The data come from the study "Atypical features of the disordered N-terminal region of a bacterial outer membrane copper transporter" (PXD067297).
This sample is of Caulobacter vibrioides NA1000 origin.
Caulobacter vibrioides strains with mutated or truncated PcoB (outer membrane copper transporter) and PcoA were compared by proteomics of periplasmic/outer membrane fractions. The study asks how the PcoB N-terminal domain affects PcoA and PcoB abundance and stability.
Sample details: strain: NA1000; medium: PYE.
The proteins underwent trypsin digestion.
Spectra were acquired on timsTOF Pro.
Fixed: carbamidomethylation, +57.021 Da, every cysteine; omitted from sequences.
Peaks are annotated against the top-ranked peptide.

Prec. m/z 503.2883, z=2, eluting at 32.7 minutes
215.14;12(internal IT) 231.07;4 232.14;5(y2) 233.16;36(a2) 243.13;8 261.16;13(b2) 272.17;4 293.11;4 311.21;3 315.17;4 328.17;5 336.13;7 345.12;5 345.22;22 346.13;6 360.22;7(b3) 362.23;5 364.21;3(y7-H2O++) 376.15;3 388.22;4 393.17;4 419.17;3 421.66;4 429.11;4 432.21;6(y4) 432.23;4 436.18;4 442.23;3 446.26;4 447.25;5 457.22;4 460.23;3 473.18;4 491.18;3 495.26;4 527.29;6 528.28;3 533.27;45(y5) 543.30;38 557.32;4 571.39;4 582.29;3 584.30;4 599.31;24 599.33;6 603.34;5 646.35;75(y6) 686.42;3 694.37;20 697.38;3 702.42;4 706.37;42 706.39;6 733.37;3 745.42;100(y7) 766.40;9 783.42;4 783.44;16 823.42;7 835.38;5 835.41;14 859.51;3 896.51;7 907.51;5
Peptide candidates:
  FIVITAEGR, probability 99%
Modified residues: none
Chemical formula: C46H76N12O13
Calculated monoisotopic mass: 1004.5655 Da
Error: -3.4 ppm
Bond coverage: 5 of 8
Source protein: DegQ-family trypsin-like serine prototease (CCNA_00738, A0A0H3C5F5)
Protein positions: 114-122
Species: Caulobacter vibrioides
Stretches of unproven order: F1-I2, A6-E7, G8-R9